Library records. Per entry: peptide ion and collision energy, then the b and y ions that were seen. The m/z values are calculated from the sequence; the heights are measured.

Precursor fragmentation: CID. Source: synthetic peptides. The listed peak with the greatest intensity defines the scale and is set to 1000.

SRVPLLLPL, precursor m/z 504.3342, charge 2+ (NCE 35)
779.514 -> 1000 = b7
666.430 -> 90 = b6
460.818 -> 10 = y8(2+)
438.787 -> 70 = b8(2+)
390.261 -> 30 = b7(2+)
343.209 -> 20 = b3
342.239 -> 90 = y3
229.155 -> 690 = y2

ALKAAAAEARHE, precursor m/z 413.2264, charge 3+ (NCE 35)
726.414 -> 50 = b8
712.337 -> 30 = y6
641.300 -> 90 = y5
597.372 -> 40 = b7
583.817 -> 30 = y11(2+)
545.809 -> 420 = b11(2+)
527.275 -> 1000 = y10(2+)
526.335 -> 120 = b6
512.258 -> 140 = y4
477.280 -> 50 = b10(2+)
463.228 -> 560 = y9(2+)
455.298 -> 130 = b5
441.220 -> 90 = y3
427.709 -> 70 = y8(2+)
399.229 -> 130 = b9(2+)
392.191 -> 120 = y7(2+)
384.261 -> 90 = b4
363.711 -> 110 = b8(2+)
356.672 -> 210 = y6(2+)
321.154 -> 100 = y5(2+)
313.223 -> 30 = b3
299.190 -> 30 = b7(2+)
285.119 -> 90 = y2
263.671 -> 20 = b6(2+)
256.632 -> 290 = y4(2+)
221.114 -> 20 = y3(2+)
185.128 -> 60 = b2
157.115 -> 130 = b3(2+)
148.060 -> 70 = y1
143.063 -> 10 = y2(2+)

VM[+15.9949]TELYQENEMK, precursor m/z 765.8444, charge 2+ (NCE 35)
1384.576 -> 98 = b11
1284.578 -> 1000 = y10
1253.535 -> 118 = b10
1183.530 -> 216 = y9
1124.493 -> 59 = b9
1054.487 -> 588 = y8
1010.450 -> 118 = b8
941.403 -> 961 = y7
881.407 -> 118 = b7
778.340 -> 451 = y6
753.349 -> 177 = b6
716.310 -> 216 = y11(2+)
650.281 -> 314 = y5
642.792 -> 59 = y10(2+)
590.285 -> 196 = b5
521.239 -> 235 = y4
477.201 -> 177 = b4
407.196 -> 78 = y3
389.674 -> 39 = y6(2+)
348.159 -> 78 = b3
278.153 -> 78 = y2
247.111 -> 157 = b2

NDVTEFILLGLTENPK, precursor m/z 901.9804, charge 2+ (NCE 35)
1559.795 -> 140 = b14
1474.815 -> 70 = y13
1445.752 -> 80 = b13
1373.767 -> 30 = y12
1316.710 -> 110 = b12
1244.725 -> 90 = y11
1215.662 -> 200 = b11
1102.578 -> 210 = b10
1097.656 -> 100 = y10
1045.556 -> 470 = b9
984.572 -> 260 = y9
932.472 -> 210 = b8
871.488 -> 240 = y8
844.959 -> 50 = y15(2+)
819.388 -> 110 = b7
758.404 -> 1000 = y7
706.304 -> 70 = b6
701.383 -> 230 = y6
687.387 -> 10 = y12(2+)
622.866 -> 40 = y11(2+)
588.299 -> 250 = y5
487.251 -> 80 = y4
430.193 -> 20 = b4
358.208 -> 130 = y3
329.146 -> 10 = b3

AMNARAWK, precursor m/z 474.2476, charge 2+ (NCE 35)
876.451 -> 10 = y7
801.382 -> 1000 = b7
745.410 -> 970 = y6
631.367 -> 230 = y5
615.303 -> 250 = b6
560.330 -> 140 = y4
544.266 -> 150 = b5
438.729 -> 670 = y7(2+)
404.229 -> 100 = y3
401.195 -> 50 = b7(2+)
388.165 -> 50 = b4
373.209 -> 630 = y6(2+)
333.192 -> 140 = y2
317.128 -> 70 = b3
316.187 -> 30 = y5(2+)
272.637 -> 10 = b5(2+)
203.085 -> 160 = b2
147.113 -> 130 = y1

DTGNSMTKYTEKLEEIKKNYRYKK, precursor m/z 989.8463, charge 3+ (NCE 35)
1727.779 -> 71 = b15
1598.737 -> 71 = b14
1498.838 -> 71 = y11
1469.694 -> 36 = b13
1411.213 -> 214 = b23(2+)
1376.229 -> 179 = y22(2+)
1369.795 -> 71 = y10
1356.610 -> 71 = b12
1347.166 -> 143 = b22(2+)
1290.696 -> 464 = y20(2+)
1265.634 -> 214 = b21(2+)
1247.180 -> 536 = y19(2+)
1240.752 -> 143 = y9
1228.515 -> 143 = b11
1187.583 -> 36 = b20(2+)
1181.660 -> 1000 = y18(2+)
1131.136 -> 500 = y17(2+)
1127.668 -> 357 = y8
1106.052 -> 36 = b19(2+)
1099.472 -> 107 = b10
1067.089 -> 1000 = y16(2+)
1049.030 -> 393 = b18(2+)
999.573 -> 607 = y7
998.425 -> 71 = b9
920.935 -> 179 = b16(2+)
871.478 -> 821 = y6
870.512 -> 214 = y13(2+)
864.393 -> 143 = b15(2+)
835.361 -> 36 = b8
806.464 -> 214 = y12(2+)
799.872 -> 71 = b14(2+)
757.436 -> 143 = y5
749.922 -> 71 = y11(2+)
735.351 -> 36 = b13(2+)
707.266 -> 36 = b7
685.401 -> 107 = y10(2+)
620.880 -> 107 = y9(2+)
606.219 -> 71 = b6
594.372 -> 71 = y4
564.338 -> 71 = y8(2+)
500.290 -> 36 = y7(2+)
475.178 -> 71 = b5
438.271 -> 71 = y3

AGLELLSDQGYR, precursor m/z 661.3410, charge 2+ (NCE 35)
1147.563 -> 60 = b11
1080.532 -> 60 = y9
984.500 -> 40 = b10
951.489 -> 240 = y8
927.478 -> 70 = b9
838.405 -> 580 = y7
799.420 -> 70 = b8
725.321 -> 1000 = y6
684.393 -> 70 = b7
638.289 -> 280 = y5
597.361 -> 450 = b6
540.770 -> 20 = y9(2+)
523.262 -> 150 = y4
484.277 -> 210 = b5
395.204 -> 150 = y3
371.193 -> 80 = b4
338.182 -> 60 = y2
242.150 -> 30 = b3

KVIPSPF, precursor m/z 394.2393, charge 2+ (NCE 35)
560.308 -> 80 = y5
525.340 -> 410 = b5
447.224 -> 1000 = y4
438.307 -> 60 = b4
350.171 -> 50 = y3
341.255 -> 800 = b3
311.700 -> 90 = b6(2+)
263.139 -> 400 = y2
228.171 -> 40 = b2

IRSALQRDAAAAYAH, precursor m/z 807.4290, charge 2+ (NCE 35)
1458.781 -> 30 = b14
1344.666 -> 280 = y13
1257.633 -> 40 = y12
1224.681 -> 10 = b12
1186.596 -> 30 = y11
1153.644 -> 30 = b11
1082.607 -> 50 = b10
1073.512 -> 20 = y10
1011.569 -> 160 = b9
945.454 -> 30 = y9
940.532 -> 630 = b8
825.505 -> 120 = b7
789.353 -> 510 = y8
750.887 -> 70 = y14(2+)
729.894 -> 1000 = b14(2+)
694.376 -> 620 = b13(2+)
674.326 -> 840 = y7
672.836 -> 50 = y13(2+)
669.404 -> 190 = b6
629.320 -> 30 = y12(2+)
612.844 -> 200 = b12(2+)
603.289 -> 60 = y6
577.325 -> 130 = b11(2+)
541.346 -> 90 = b5
532.251 -> 70 = y5
473.230 -> 10 = y9(2+)
470.770 -> 410 = b8(2+)
461.214 -> 90 = y4
428.262 -> 30 = b4
413.256 -> 30 = b7(2+)
390.177 -> 60 = y3
357.224 -> 30 = b3
270.192 -> 10 = b2
227.114 -> 20 = y2